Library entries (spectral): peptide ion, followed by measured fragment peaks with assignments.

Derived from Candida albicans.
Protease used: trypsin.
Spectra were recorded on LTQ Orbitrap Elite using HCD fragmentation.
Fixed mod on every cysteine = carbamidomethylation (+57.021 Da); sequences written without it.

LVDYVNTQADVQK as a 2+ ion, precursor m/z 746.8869
101.072 198 immonium Q
110.072 240
120.082 577
129.103 407 y1-H2O
130.065 95
130.087 153 y1-NH3
132.082 228
136.076 239 immonium Y
147.114 340 y1
157.135 84
158.093 63
159.093 155
159.113 100
173.130 125
175.120 163
185.130 91
185.166 411 a2
187.088 138
187.107 97
201.125 133
205.099 71
212.104 66
213.161 188 b2
216.116 320
228.135 78
229.119 84
230.114 87
244.110 817
251.104 78
252.111 68
258.143 98 y2-NH3
260.200 81
268.167 82
279.136 126
300.158 151
328.188 212 b3
331.200 159
345.224 66
374.243 67 y3
378.168 86
402.237 118
410.241 78
428.253 999
486.217 80
490.267 67
519.300 82
560.313 75 y5
581.806 107
582.306 115
696.346 65
703.365 83
749.351 222
749.454 304
790.410 77
847.424 105
903.457 151 y8
924.418 181
934.456 87
991.471 84
1002.528 71 y9
1048.497 141
1105.518 376
1252.587 154
1280.626 95 y11
Probability correct: 99%

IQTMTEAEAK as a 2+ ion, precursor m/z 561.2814
101.072 89 immonium Q
102.056 76 immonium E
104.054 111 immonium M
105.067 999
110.072 330
120.082 80
129.103 493 y1-H2O
130.087 185 y1-NH3
131.082 192
131.119 493
136.076 320
147.114 367 y1
158.093 64
175.120 456
185.093 93
185.130 73
186.125 64
196.008 85
201.088 71
201.125 91 y2-NH3
203.121 65
208.098 98
213.034 202
213.088 264
213.123 63
216.136 98
218.151 351 y2
220.076 152
225.124 199 b2-NH3
231.116 111
233.096 94
242.151 343 b2
248.071 248
302.137 80 int(TEA)
304.163 465
310.179 79
331.236 103
343.201 70 b3
344.202 95
347.195 77 y3
351.205 94
363.205 201
418.232 182 y4
419.189 66
437.204 154
445.179 62
495.733 147 y9-H2O++
533.752 117
538.745 72
547.276 86 y5
548.227 66
554.766 143
555.253 72
563.323 382
563.770 324
648.324 228 y6
661.318 336
708.396 78
776.347 214
779.363 134 y7
873.400 885
880.412 530 y8
982.498 67
991.448 83 y9-NH3
Probability correct: 99%

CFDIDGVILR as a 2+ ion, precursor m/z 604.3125
101.072 77
102.056 139
110.072 313
120.082 871 immonium F
129.103 332 int(GV-CO)
130.087 158
133.044 389 a1
136.077 459
141.103 65
143.119 179
147.114 252
157.098 78 int(GV)
157.135 191
158.093 102 y1-NH3
159.093 86
159.114 198
161.039 74
171.114 103
173.094 75
173.129 71
175.120 557 y1
179.049 72
185.093 82
185.130 229
185.165 124
187.145 100
189.103 138
197.129 75
197.166 94
199.072 66
199.181 101 int(IL-CO)
201.125 209
211.182 94
215.140 96
219.151 113
227.176 101 int(IL)
228.134 67
229.117 108
235.091 98
239.176 100
256.169 96
260.199 101
263.084 199
272.131 76
280.113 999 a2
288.204 76 y2
308.109 133 b2
326.172 69
386.177 75
401.290 80 y3
403.207 133
423.136 409 b3
428.264 140
557.381 501 y5
586.261 90
612.388 123
613.341 95
672.408 432 y6
725.472 84
770.419 100
785.500 248 y7
854.513 120
900.520 581 y8
1047.594 118 y9
Probability correct: 99%

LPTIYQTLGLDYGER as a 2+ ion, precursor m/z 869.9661
101.072 392 immonium Q
102.056 173 immonium E
110.072 407
120.082 634
127.088 260
129.103 478
130.087 237
131.119 166
136.077 793 immonium Y
147.114 507
159.092 168
171.077 155
171.114 280 int(LG)
175.091 194
175.120 384 y1
181.098 422 int(PT-H2O)
183.150 588 a2
186.089 186
187.145 421 int(TI-CO)
189.088 229
197.129 145 int(TI-H2O)
199.109 436 int(PT)
201.125 249 int(LD-CO)
203.086 206
211.145 631 b2
212.105 158
215.140 451 int(TI)
217.083 735
229.120 176 int(LD)
242.151 469
243.135 261
245.078 220
260.199 197
268.167 172
294.183 794 b3-H2O
312.193 898 b3
330.166 205
397.285 299 a4
407.269 322 b4-H2O
425.283 185 b4
456.321 173
458.230 175
524.249 852 y4
535.328 202
639.279 146 y5
664.379 191
752.364 157 y6
809.385 612 y7
905.523 151
922.470 430 y8
1023.520 703 y9
1034.535 201
1036.594 145
1069.665 151
1126.663 279
1134.555 266 y10-NH3
1149.587 326
1151.578 657 y10
1225.732 174
1280.628 475
1314.641 999 y11
1391.660 162
1427.726 259 y12
1528.770 288 y13
Probability correct: 90%